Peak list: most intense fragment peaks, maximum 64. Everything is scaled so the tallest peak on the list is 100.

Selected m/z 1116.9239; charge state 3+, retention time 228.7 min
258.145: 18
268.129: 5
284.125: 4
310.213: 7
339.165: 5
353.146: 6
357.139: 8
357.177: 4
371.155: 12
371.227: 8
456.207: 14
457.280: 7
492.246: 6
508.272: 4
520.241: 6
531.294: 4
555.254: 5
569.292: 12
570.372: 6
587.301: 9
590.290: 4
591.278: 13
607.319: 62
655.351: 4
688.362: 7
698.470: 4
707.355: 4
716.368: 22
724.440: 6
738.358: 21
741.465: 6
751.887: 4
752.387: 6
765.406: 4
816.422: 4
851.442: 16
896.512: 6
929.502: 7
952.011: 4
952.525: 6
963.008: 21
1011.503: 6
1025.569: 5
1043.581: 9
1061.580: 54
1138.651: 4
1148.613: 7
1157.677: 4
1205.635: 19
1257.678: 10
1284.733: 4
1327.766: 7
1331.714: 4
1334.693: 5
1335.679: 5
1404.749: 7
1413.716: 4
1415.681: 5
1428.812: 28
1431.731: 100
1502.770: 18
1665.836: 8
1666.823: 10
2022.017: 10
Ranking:
1) SAVLSEPVLFLK(carb)PSTAYAPEGSPILMPAYTR, probability 0.99
Chemical formula: C154H242N36O45S
Calculated mass: 3347.7476 Da
Intensity explained: 72%
Cleavages seen: 16 of 30
Protein match: Oxaloacetate tautomerase FAHD1, mitochondrial (FAHD1, Q6P587)
Organism: Homo sapiens
Neutral mass: 3347.750 Da
Peak assignments:
258.145 → b3
284.125 → internal-PEG
310.213 → internal-PVL
357.177 → internal-PSTA
371.155 → internal-PEGS
371.227 → b4
457.280 → internal-PVLF
520.241 → internal-PSTAY
531.294 → y9++
569.292 → b6-H2O
587.301 → b6
590.290 → y5-NH3
591.278 → internal-PSTAYA
607.319 → y5
707.355 → y13-H2O++
716.368 → y13++
738.358 → y6
741.465 → internal-PVLFLK(carb)
751.887 → y14++
752.387 → y14++ isotope
765.406 → b8-H2O
851.442 → y7
896.512 → b9
1011.503 → y19++
1025.569 → b10-H2O
1043.581 → b10
1061.580 → y9
1138.651 → b11-H2O
1148.613 → y10
1205.635 → y11
1327.766 → b12
1334.693 → y12
1413.716 → y13-H2O
1431.731 → y13
1502.770 → y14
1665.836 → y15
2022.017 → y19

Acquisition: Organism of origin: Homo sapiens. Sample conditions: strain: LoVo. Proteins were proteolysed with trypsin. How were the ions fragmented? By HCD.